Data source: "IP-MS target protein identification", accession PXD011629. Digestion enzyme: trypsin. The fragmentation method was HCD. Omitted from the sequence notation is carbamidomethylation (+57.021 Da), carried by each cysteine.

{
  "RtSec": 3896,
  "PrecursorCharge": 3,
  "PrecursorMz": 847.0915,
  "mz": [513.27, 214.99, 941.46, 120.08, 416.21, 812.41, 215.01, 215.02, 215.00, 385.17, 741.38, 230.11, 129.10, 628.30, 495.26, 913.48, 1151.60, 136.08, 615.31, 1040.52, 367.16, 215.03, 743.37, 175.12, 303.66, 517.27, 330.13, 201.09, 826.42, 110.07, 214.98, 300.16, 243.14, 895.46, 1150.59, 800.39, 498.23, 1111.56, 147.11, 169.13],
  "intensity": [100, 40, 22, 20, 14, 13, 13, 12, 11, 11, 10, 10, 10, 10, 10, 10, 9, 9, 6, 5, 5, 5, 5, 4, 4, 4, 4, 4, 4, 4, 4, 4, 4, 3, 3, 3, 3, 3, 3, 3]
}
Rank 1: TQASQVQGLGSLEEAVEALDPPGDK (prob. 0.99)
Calculated mass: 2538.2449 Da
Error: +3.0 ppm
Explained intensity: 61%
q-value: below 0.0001
From protein: Rho GTPase-activating protein 4 (ARHGAP4, P98171)
Protein's organism: Homo sapiens
Observed mass: 2538.253 Da
Explained peaks: 129.10 (y1-H2O), 147.11 (y1), 201.09 (EA internal), 230.11 (b2), 243.14 (LE internal), 300.16 (EAV internal), 330.13 (EEA internal), 367.16 (DPPG internal), 416.21 (y4), 495.26 (y5-H2O), 498.23 (b5-H2O), 513.27 (y5), 615.31 (b6), 628.30 (y6), 741.38 (y7), 743.37 (b7), 800.39 (b8), 812.41 (y8), 895.46 (b9-H2O), 913.48 (b9), 941.46 (y9), 1111.56 (y11)